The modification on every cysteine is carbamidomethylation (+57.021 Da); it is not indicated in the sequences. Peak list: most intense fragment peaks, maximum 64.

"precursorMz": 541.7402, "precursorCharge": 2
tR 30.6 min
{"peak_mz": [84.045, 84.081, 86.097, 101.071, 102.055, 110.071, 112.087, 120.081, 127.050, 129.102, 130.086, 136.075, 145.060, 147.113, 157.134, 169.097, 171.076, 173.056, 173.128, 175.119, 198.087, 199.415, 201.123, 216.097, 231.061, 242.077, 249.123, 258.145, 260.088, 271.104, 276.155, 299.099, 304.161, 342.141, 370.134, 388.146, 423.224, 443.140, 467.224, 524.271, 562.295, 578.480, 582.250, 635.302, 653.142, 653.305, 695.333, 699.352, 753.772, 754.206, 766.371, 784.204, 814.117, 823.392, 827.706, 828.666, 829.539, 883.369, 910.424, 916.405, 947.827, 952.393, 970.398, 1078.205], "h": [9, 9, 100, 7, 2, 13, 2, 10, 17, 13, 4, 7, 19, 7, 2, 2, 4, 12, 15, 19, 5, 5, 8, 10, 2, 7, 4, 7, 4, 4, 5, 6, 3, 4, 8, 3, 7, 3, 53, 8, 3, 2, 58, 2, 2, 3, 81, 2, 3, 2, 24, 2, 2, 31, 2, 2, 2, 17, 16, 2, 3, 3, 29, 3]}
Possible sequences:
  GDSGALDYER - near certain
PTMs: none | Calculated mass: 1081.4676 Da | Share of listed intensity explained: 66% | Protein: Putative alpha-actinin (G4VBW4) | Species: Schistosoma mansoni | Residues the ladder does not order: G1-D2
Labelled peaks:
immonium E-H2O	84.045
immonium L/I	86.097
immonium E	102.055
immonium R-NH3	112.087
immonium Y	136.075
a2	145.060
b2	173.056
y1	175.119
int SGA-H2O	198.087
int SGA	216.097
b3-H2O	242.077
b3	260.088
b4-H2O	299.099
y2	304.161
b5-H2O	370.134
b5	388.146
y3	467.224
y4	582.250
y5	695.333
y6	766.371
y7	823.392
y8	910.424
Probably co-isolated: LSDDETFEK [z=2] - y1 147.113, b2 201.123, y2 276.155, y3 423.224, y4 524.271, y7 883.369, y8 970.398

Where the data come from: The sample was obtained from Schistosoma mansoni. The sample: material: esophageal fragment of adult worm; time: adult, 45 days after mouse infection. Cleaved with trypsin. The experiment used Q Exactive HF as its mass spectrometer.